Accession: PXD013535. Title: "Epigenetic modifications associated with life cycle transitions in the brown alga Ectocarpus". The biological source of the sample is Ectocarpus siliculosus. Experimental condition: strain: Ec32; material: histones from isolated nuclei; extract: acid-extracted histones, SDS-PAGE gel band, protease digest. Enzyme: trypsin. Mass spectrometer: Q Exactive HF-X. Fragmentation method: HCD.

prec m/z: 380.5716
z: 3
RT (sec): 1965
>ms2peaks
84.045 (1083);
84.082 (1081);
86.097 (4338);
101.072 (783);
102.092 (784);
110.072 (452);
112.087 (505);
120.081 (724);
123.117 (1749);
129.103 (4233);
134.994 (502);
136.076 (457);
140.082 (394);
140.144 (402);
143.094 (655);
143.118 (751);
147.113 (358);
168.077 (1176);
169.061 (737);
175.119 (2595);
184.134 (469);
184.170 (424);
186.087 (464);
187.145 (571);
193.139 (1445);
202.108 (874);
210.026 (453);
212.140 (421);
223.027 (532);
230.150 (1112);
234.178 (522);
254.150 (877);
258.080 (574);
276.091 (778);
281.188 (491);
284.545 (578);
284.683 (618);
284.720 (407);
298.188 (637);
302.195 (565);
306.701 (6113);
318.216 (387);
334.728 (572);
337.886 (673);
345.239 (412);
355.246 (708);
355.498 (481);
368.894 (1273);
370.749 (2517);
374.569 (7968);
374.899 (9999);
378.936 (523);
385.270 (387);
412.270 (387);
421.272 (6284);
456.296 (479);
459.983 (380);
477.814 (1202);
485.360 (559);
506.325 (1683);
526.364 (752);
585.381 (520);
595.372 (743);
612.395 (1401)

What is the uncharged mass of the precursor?
1138.693 Da; that is (m/z − 1.00728) times 3.

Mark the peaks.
{"175.119": "y1", "612.395": "y5", "306.701": "y5^2", "370.749": "y6^2", "421.272": "y7^2", "477.814": "y8^2", "506.325": "y9^2", "337.886": "y9^3", "186.087": "b2", "595.372": "y5-NH3", "298.188": "y5-NH3^2", "412.270": "y7-H2O^2", "168.077": "b2-H2O", "169.061": "b2-NH3", "101.072": "a1", "374.569": "parent-H2O^3", "374.899": "parent-NH3^3", "212.140": "int TK-H2O", "230.150": "int TK", "84.045": "imm. Q-NH3", "84.082": "imm. K-NH3", "86.097": "imm. L/I", "112.087": "imm. R-NH3"}

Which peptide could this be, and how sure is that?
QGITKPAIRR
Est. probability: 0.99
Lower-ranked matches: -